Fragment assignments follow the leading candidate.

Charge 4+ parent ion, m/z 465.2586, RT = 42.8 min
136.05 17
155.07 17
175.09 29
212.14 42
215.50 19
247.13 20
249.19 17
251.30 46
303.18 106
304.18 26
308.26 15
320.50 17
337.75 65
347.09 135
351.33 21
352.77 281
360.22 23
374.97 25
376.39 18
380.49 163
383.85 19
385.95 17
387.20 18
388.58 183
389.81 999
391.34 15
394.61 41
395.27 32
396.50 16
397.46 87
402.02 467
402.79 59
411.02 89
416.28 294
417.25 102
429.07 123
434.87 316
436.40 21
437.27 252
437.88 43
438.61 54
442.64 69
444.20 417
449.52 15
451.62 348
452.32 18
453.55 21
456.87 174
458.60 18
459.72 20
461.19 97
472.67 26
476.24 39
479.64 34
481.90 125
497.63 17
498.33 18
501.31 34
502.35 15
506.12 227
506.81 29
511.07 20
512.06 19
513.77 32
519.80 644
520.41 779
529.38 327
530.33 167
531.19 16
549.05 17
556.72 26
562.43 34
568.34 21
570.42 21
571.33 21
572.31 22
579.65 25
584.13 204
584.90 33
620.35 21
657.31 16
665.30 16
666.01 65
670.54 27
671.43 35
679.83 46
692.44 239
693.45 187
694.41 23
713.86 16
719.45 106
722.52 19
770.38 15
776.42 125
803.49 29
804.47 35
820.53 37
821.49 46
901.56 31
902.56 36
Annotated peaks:
175.09	y1
303.18	y2
416.28	y3
529.38	y4
692.44	y5
820.53	y6
411.02	y6^2+
501.31	b2
572.31	b3
901.56	b6
451.62	b6^2+
519.80	b7^2+
584.13	b8^2+
389.81	b8^3+
444.20	b9^3+
481.90	b10^3+
347.09	b7^3+ or y5^2+
417.25	y3 iso1
502.35	b2 iso1
Candidates, best first: {"(tmt)-RDAESIHQYLLQR": "99%"}
Precursor mass error: -0.4 ppm
Cleavages seen: 9 of 12
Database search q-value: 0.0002
Protein match: Puromycin-sensitive aminopeptidase (NPEPPS, P55786)
Measured neutral mass: 1857.005 Da
Residues whose order the peaks leave open: R1-D2, E4-I6

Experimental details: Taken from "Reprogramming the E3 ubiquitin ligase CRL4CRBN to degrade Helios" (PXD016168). Sample species: Homo sapiens. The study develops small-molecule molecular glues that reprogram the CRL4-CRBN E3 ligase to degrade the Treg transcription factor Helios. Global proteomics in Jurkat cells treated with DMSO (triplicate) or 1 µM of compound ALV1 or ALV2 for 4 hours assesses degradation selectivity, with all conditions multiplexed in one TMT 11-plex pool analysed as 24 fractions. Sample conditions: run type: fraction series; strain: Jurkat; material: cells; health: T-cell acute lymphoblastic leukemia cell line; time: 4 hours; tmt channels: vehicle (DMSO) x3, ALV1 1 µM, ALV2 1 µM; fraction: 15. Protease for the digest: trypsin. For these measurements the instrument was Orbitrap Fusion Lumos and fragmentation was done by CID. Expect fragment mass errors of up to 0.5 m/z.